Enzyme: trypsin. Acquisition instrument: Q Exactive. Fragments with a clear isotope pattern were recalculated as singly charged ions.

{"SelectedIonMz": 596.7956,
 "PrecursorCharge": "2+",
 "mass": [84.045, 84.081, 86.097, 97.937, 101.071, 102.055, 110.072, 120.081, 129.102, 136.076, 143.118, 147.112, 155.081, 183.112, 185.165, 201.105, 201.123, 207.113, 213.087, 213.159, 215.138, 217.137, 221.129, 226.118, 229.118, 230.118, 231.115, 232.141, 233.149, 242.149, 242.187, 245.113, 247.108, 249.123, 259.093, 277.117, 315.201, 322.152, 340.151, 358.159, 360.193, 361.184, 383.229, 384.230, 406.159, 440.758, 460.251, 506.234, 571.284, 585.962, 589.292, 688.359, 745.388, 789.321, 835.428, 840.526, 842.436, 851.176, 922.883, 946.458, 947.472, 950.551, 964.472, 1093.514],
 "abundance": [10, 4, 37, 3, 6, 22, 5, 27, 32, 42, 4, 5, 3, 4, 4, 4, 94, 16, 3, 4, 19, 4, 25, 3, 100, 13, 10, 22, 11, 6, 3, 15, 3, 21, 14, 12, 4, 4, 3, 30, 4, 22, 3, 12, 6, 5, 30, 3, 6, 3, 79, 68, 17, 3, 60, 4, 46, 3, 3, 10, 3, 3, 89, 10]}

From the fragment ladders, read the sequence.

The precursor is at m/z 596.7956, its charge is 2+, and its neutral mass is 1191.577 Da.

Starting from water plus a proton (19.018), the y series reads from the C-terminus:
y2 232.141: +213.123 = maybe G + R, or N + V; order not shown
y3 361.184: +129.043 = E
y4 460.251: +99.067 = V
y5 589.292: +129.041 = E
y6 688.359: +99.067 = V
y7 835.428: +147.069 = F
y8 964.472: +129.044 = E
y9 1093.514: +129.042 = E
Intact peptide (MH+) less the final y ion: 99.07 = V

b ladder, starting at 1.007 for a proton, read from the N-terminus:
b2 229.118: +228.111 = maybe D + L/I, or E + V, or M + P; order not shown
b3 358.159: +129.041 = E

Putting the steps together: VEEFVEVE[gap 213.123]. This is not a full sequence.

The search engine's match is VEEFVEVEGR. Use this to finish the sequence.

GR weighs 213.123, for the gap of 213.123.
Peptide mass: 1191.577 Da (calculated).

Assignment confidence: 0.99
Assignments: b2 (229.118), a2 (201.123), y8 (964.472), y5 (589.292), y6 (688.359), y7 (835.428), y4 (460.251), b3 (358.159), F immonium (120.081), E immonium (102.055), y2 (232.141), y3 (361.184), EF-CO internal (249.123), EE internal (259.093), EF internal (277.117), E-H2O immonium (84.045), y8-H2O (946.458), y9 (1093.514), EEF internal (406.159), y5-H2O (571.284), b3-H2O (340.151)